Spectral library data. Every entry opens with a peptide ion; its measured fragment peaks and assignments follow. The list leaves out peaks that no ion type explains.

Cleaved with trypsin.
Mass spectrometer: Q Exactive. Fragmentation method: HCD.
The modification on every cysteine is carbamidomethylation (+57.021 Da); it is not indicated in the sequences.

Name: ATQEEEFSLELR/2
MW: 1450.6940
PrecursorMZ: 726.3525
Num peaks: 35
120.081 18 imm(F)
145.097 31 a2
155.081 46 b2-H2O
158.092 7 y1-NH3
173.091 25 b2
175.119 38 y1
201.123 6 int. SL
212.103 22 int. TQ-H2O
230.113 31 int. TQ
240.098 24 int. QE-H2O
241.081 40 int. EE-H2O
258.109 27 int. QE
259.090 18 int. EE
271.176 6 y2-NH3
283.139 35 b3-H2O
288.202 68 y2
301.149 9 b3
359.155 9 int. TQE
369.138 9 int. QEE-H2O
387.149 10 int. QEE
412.181 6 b4-H2O
413.165 4 b4-NH3
417.244 30 y3
430.190 11 b4
530.330 26 y4
541.224 4 b5-H2O
617.360 83 y5
631.306 48 y10-H2O^2
764.428 98 y6
893.471 89 y7
1022.512 96 y8
1133.549 17 y9-H2O
1151.555 100 y9
1262.585 24 y10-NH3
1279.620 16 y10
Posterior probability: 0.99

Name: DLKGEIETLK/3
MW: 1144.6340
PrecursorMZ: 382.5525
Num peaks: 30
129.102 100 y1-H2O
130.086 43 y1-NH3
147.113 77 y1
187.071 5 int. GE
187.144 51 int. TL-CO
197.129 5 int. TL-H2O
201.123 57 a2
213.086 13 int. ET-H2O
215.139 11 int. TL
229.118 5 b2
231.097 7 int. ET
242.186 8 y2-H2O
243.133 5 int. EI
260.196 24 y2
315.165 16 int. KGE
339.202 6 b3-H2O
361.243 29 y3
396.222 9 b4-H2O
414.237 11 b4
428.248 11 int. LKGE
450.756 5 y8-NH3^2
472.275 40 y4-H2O
490.287 28 y4
515.278 6 a5
525.265 5 b5-H2O
543.274 43 b5
603.370 5 y5
656.358 5 b6
771.432 4 y7-H2O
789.428 7 y7
Posterior probability: 0.99

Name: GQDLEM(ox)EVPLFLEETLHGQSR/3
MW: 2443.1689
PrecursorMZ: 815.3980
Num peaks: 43
110.071 9 imm(H)
120.081 26 imm(F)
169.060 27 b2-NH3
175.119 11 y1
183.149 21 int. PL-CO
186.087 53 b2
197.129 6 int. VP
201.123 25 int. DL-CO
211.144 23 int. PL
215.138 7 int. TL
229.117 14 int. DL
243.134 8 int. LE
259.073 24 int. EM(ox)-H2O
262.150 8 y2
277.084 28 int. EM(ox)
284.087 30 b3-NH3
292.647 7 y5^2
301.113 78 b3
358.211 23 int. PLF
376.153 26 int. M(ox)EV
386.202 9 a4
388.115 23 int. EM(ox)E-H2O
397.170 6 b4-NH3
406.127 9 int. EM(ox)E
414.194 6 b4
447.231 45 y4
471.294 8 int. PLFL
505.195 9 int. DLEM(ox)
584.289 49 y5
600.333 6 int. PLFLE
658.834 24 y11^2
697.376 16 y6
715.362 7 y18^3
754.890 7 y13-H2O^2
755.390 8 y13-NH3^2
763.899 100 y13^2
798.419 26 y7
813.436 20 y14^2
927.461 28 y8
1056.506 33 y9
1169.592 31 y10
1316.654 26 y11
1526.796 79 y13
Posterior probability: 0.99

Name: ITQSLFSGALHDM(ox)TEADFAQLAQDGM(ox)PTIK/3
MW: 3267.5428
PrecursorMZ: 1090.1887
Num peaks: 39
120.080 26 imm(F)
130.086 8 y1-NH3
147.113 16 y1
187.144 11 a2
197.128 15 b2-H2O
200.103 15 int. AQ
201.123 11 int. SL
215.139 13 b2
216.098 9 int. QS
230.113 19 int. TQ
260.197 11 y2
313.189 8 int. AQL
325.186 20 b3-H2O
329.182 7 int. QSL
334.138 10 int. ADF
343.197 9 b3
348.190 7 int. SLF
412.217 29 b4-H2O
430.228 20 b4
440.285 10 y4-H2O
458.296 100 y4
525.301 14 b5-H2O
543.316 8 b5
598.355 24 y6-CH4SO
605.330 7 y5
662.353 42 y6
713.379 13 y7-CH4SO
777.378 31 y7
841.441 17 y8-CH4SO
888.407 22 y8-NH3
905.442 34 y8
912.476 52 y9-CH4SO
917.416 14 b17^2
976.474 87 y9
1025.565 22 y10-CH4SO
1153.612 10 y11-CH4SO
1200.603 8 y11-NH3
1217.612 15 y11
1288.649 13 y12
Posterior probability: 0.99

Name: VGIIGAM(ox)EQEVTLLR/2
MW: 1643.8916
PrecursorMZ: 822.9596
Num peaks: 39
129.102 8 a2
143.118 6 int. GI-CO
157.097 10 b2
171.113 10 int. GI
175.119 32 y1
199.180 13 int. II-CO
215.139 9 int. TL
227.175 4 int. II
242.149 5 int. IGA
242.186 7 a3
270.180 100 b3
276.101 7 int. GAM(ox)
277.084 5 int. M(ox)E
284.196 7 int. GII
288.203 12 y2
341.219 5 int. GIIG
355.270 13 a4
383.265 5 b4
389.184 5 int. IGAM(ox)
401.285 7 y3
405.140 6 int. M(ox)EQ
502.334 29 y4
567.790 5 y9^2
601.401 17 y5
656.364 6 y12-CH4SO^2
688.365 8 y12^2
688.866 8 y12^2+i
730.448 23 y6
841.475 5 y7-NH3
858.503 28 y7
969.532 5 y8-H2O
987.542 40 y8
1070.580 26 y9-CH4SO
1134.576 20 y9
1141.619 19 y10-CH4SO
1198.641 88 y11-CH4SO
1205.620 13 y10
1244.611 4 b12
1262.640 68 y11
Posterior probability: 0.90

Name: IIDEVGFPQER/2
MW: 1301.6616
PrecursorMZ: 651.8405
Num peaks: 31
120.081 5 imm(F)
175.119 22 y1
199.180 96 a2
201.122 3 int. ID-CO
217.081 4 int. DE-CO
226.118 8 int. PQ
227.175 28 b2
229.117 9 int. ID
245.076 26 int. DE
304.162 3 y2
342.202 23 b3
344.145 15 int. DEV
355.158 5 int. PQE
358.160 12 int. IDE
401.166 5 int. DEVG
432.223 2 y3
443.250 4 a4
457.232 6 int. IDEV
471.243 10 b4
512.246 24 y4-NH3
529.272 52 y4
676.345 17 y5
716.331 3 y6-NH3
733.361 100 y6
832.430 38 y7
943.456 4 y8-H2O
961.469 26 y8
1058.484 3 y9-H2O
1059.473 4 y9-NH3
1076.498 90 y9
1189.574 8 y10
Posterior probability: 0.99